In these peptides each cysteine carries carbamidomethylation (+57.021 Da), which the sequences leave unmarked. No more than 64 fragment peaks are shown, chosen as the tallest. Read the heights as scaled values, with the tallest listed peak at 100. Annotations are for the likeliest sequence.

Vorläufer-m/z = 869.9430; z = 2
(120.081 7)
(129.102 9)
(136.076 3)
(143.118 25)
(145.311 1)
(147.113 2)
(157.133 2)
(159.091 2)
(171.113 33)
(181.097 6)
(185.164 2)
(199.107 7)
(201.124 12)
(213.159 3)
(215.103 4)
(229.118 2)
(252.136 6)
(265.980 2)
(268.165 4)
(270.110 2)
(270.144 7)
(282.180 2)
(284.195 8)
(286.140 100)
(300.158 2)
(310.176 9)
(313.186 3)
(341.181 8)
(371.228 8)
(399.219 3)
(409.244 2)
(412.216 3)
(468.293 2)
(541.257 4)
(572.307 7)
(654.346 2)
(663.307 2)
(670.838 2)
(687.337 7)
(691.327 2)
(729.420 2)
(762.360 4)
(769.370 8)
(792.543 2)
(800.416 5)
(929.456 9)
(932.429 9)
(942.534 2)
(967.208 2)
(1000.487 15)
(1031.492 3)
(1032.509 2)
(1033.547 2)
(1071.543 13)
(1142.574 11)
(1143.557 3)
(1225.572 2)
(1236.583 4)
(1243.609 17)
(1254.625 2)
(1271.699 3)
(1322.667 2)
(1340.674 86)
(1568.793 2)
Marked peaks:
* 147.113 = y1
* 310.176 = y2
* 409.244 = y3
* 572.307 = y4
* 687.337 = y5
* 800.416 = y6
* 929.456 = y7
* 1000.487 = y8
* 1071.543 = y9
* 1142.574 = y10
* 1243.609 = y11
* 1340.674 = y12
* 670.838 = y12²⁺
* 1568.793 = y14
* 171.113 = b2
* 286.140 = b3
* 399.219 = b4
* 129.102 = y1-H2O
* 1322.667 = y12-H2O
* 143.118 = a2
* 371.228 = a4
* 181.097 = internal-PT-H2O
* 199.107 = internal-PT
* 201.124 = internal-DL-CO
* 215.103 = internal-VD
* 229.118 = internal-DL
* 252.136 = internal-PTA-H2O
* 270.144 = internal-PTA
* 341.181 = internal-PTAA
* 412.216 = internal-PTAAA
* 541.257 = internal-PTAAAE
* 136.076 = imm(Y)
First choice: AVDLPTAAAELDYVYK
Chance of being right: 90%
Alternative assignments: none in contention
PTMs: none | Calculated monoisotopic mass: 1737.8825 Da | Mass error: -6.4 ppm | Intensity explained: 82% | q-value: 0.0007

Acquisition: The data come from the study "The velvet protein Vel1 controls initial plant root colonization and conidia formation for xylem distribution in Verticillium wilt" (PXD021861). Sampled organism(s): Verticillium dahliae JR2. The study characterises the four velvet proteins of the plant-pathogenic fungus Verticillium dahliae (Vel1, Vel2, Vel3, Vos1) in development, secondary metabolism and tomato infection. For the proteomics part, GFP-tagged velvet proteins were affinity-purified from vegetative mycelium with GFP-Trap beads and compared with free GFP and wild-type controls to find interaction partners. Experimental condition: strain: JR2; material: mycelium; medium: potato dextrose medium; time: 72 h growth; extract: GFP-Trap affinity pull-down. Enzyme used for proteolysis: trypsin. Run on Q Exactive HF. Fragment m/z values are singly charged equivalents where a charge could be assigned, and as recorded otherwise.